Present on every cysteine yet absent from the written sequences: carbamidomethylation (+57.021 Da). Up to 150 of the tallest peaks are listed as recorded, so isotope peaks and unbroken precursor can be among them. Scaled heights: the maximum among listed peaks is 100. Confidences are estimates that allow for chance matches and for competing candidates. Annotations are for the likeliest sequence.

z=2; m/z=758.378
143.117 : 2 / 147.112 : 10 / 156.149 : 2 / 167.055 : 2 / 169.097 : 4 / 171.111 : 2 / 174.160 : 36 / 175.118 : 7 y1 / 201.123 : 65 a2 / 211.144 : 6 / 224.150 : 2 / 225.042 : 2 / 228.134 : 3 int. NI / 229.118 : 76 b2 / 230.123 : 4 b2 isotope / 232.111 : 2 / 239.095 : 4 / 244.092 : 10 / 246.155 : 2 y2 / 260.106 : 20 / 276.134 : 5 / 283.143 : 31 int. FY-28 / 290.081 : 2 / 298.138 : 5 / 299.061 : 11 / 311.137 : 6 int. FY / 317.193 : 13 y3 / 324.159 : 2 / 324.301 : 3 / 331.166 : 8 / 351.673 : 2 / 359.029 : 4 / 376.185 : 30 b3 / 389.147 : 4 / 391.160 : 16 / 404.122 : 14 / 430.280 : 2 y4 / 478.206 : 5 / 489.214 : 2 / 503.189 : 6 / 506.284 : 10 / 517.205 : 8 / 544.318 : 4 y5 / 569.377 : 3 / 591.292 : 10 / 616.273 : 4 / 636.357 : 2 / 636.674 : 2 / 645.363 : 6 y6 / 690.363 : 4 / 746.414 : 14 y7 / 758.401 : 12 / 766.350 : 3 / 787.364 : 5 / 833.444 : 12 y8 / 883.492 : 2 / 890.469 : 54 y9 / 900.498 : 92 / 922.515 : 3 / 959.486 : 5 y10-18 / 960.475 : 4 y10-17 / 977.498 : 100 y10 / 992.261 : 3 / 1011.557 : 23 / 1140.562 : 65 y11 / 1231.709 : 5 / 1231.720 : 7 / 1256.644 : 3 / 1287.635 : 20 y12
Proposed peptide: DIFYSGSTTNIAAR 99%
Mods: none | Elemental formula: C66H102N18O23 | Calculated mass: 1514.7365 Da | Matched intensity: 57% | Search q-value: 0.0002 | Stretches of unproven order: D1-I2

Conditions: Organism: Caenorhabditis elegans. The sample: material: whole worm lysate, RNA bait pulldown; time: gravid adult; medium: NGM plates with E. coli HB101. Proteolysis: trypsin. The spectra were recorded on Q Exactive. Fragment m/z values are singly charged equivalents where a charge could be assigned, and as recorded otherwise.